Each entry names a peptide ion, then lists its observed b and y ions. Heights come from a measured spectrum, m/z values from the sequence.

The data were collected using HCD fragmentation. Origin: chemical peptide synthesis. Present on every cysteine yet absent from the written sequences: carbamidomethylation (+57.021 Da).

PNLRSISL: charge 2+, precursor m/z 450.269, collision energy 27
132.102   48 y(1) | 212.103   30 b(2) | 219.134   65 y(2) | 284.664   8 b(5)++ | 325.187   4 b(3) |
341.206   22 b(6)++ | 384.722   48 b(7)++ | 481.288   6 b(4) | 568.320   15 b(5) | 575.351   19 y(5) |
681.404   67 b(6) | 688.435   51 y(6) | 768.436   57 b(7) | 802.478   100 y(7)

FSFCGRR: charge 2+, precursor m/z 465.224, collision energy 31
175.119   98 y(1) | 235.108   60 b(2) | 274.640   14 y(4)++ | 331.220   2 y(2) | 348.174   70 y(5)++ |
382.176   4 b(3) | 388.242   14 y(3) | 391.690   100 y(6)++ | 542.207   2 b(4) | 548.272   26 y(4) |
695.341   23 y(5) | 755.329   30 b(6) | 782.373   21 y(6)

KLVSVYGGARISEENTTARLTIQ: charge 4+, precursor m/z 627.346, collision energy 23
147.076   100 y(1) | 260.160   18 y(2) | 341.255   2 b(3) | 401.743   5 y(7)++ | 527.355   5 b(5) |
568.969   9 b(16)+++ | 587.315   5 y(16)+++ | 630.393   5 y(5) | 678.364   5 b(19)+++ | 680.883   7 b(13)++ |
701.430   16 y(6) | 716.059   7 b(20)+++ | 738.389   5 y(13)++ | 745.404   18 b(14)++ | 749.741   61 b(21)+++ |
755.733   2 y(21)+++ | 787.436   91 b(22)+++ | 793.427   5 y(22)+++ | 852.949   7 b(16)++ | 903.526   2 y(8) |
1124.108   5 b(21)++